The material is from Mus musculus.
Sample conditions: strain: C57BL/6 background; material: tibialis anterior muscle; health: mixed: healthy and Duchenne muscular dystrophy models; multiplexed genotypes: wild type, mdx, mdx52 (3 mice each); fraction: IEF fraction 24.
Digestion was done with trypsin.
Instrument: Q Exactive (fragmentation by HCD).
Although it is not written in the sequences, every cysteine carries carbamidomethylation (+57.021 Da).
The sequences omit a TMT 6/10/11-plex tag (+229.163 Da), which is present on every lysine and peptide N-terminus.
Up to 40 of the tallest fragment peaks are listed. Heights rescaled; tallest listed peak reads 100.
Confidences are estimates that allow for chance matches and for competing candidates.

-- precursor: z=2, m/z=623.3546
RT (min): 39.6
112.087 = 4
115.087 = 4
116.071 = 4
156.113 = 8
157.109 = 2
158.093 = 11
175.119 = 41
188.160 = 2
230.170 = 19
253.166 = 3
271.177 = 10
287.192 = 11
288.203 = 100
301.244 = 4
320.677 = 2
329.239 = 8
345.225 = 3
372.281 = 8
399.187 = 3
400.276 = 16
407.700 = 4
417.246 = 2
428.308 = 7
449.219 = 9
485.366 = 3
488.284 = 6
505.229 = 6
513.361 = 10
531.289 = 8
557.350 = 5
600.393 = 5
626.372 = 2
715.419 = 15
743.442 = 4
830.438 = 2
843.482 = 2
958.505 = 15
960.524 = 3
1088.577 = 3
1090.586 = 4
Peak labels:
175.119 y1
288.203 y2
531.289 y4
287.192 b1
400.276 b2
513.361 b3
600.393 b4
715.419 b5
843.482 b6
958.505 b7
157.109 y1-18
158.093 y1-17
271.177 y2-17
372.281 a2
485.366 a3
112.087 imm. R-17
230.170 intact tag
Possible peptides: {"GLLSDQDLR": "confident"}
Theoretical neutral mass: 1244.6928 Da
Error: +1.5 ppm
Residues whose order the peaks leave open: none